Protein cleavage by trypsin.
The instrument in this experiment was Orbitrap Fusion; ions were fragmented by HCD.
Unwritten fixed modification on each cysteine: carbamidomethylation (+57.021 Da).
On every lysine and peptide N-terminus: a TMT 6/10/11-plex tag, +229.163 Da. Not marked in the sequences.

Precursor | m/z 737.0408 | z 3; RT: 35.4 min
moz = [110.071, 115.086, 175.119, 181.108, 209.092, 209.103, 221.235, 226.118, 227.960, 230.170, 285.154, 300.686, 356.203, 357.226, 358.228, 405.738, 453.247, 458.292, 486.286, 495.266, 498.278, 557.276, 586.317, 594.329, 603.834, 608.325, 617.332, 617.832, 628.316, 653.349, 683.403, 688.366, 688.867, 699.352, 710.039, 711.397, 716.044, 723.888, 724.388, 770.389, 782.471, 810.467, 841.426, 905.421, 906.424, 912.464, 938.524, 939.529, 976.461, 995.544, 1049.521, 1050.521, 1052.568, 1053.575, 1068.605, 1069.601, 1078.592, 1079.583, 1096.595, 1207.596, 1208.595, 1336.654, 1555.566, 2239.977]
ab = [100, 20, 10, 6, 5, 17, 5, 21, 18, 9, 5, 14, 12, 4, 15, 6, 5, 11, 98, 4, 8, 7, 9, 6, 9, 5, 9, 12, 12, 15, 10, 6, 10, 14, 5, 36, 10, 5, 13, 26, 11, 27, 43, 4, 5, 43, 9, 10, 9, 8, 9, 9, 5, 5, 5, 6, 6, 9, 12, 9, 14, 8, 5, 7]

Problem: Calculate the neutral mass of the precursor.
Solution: 2208.101 Da, the result of (m/z minus 1.00728) times 3.

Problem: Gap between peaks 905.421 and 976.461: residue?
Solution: The spacing of 71.040 matches alanine (A), whose residue mass is 71.037.

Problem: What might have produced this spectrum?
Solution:
#1 GAQPQVQGTHAAAAAANNM[Oxidation]R (0.99)

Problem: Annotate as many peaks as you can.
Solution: 175.119 is y1; 905.421 is y9; 976.461 is y10; 358.228 is b2; 486.286 is b3; 711.397 is b5; 810.467 is b6; 938.524 is b7; 995.544 is b8; 1096.595 is b9; 617.332 is b10(2+); 688.366 is b12(2+); 723.888 is b13(2+); 557.276 is y5-CH4SO; 628.316 is y6-CH4SO; 699.352 is y7-CH4SO; 770.389 is y8-CH4SO; 841.426 is y9-CH4SO; 912.464 is y10-CH4SO; 1049.521 is y11-CH4SO; 1207.596 is y13-CH4SO; 1078.592 is b9-H2O; 608.325 is b10-H2O(2+); 458.292 is a3; 683.403 is a5; 782.471 is a6; 1068.605 is a9; 181.108 is int(HA-CO); 209.103 is int(HA); 226.118 is int(QP); 285.154 is int(VQG); 453.247 is int(QPQV); 110.071 is Imm-H; 230.170 is cleaved tag; 617.832 is b10(2+)+i; 939.529 is b7+i; 1050.521 is y11-CH4SO+i; 1069.601 is a9+i

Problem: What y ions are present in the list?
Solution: y1, y9 and y10.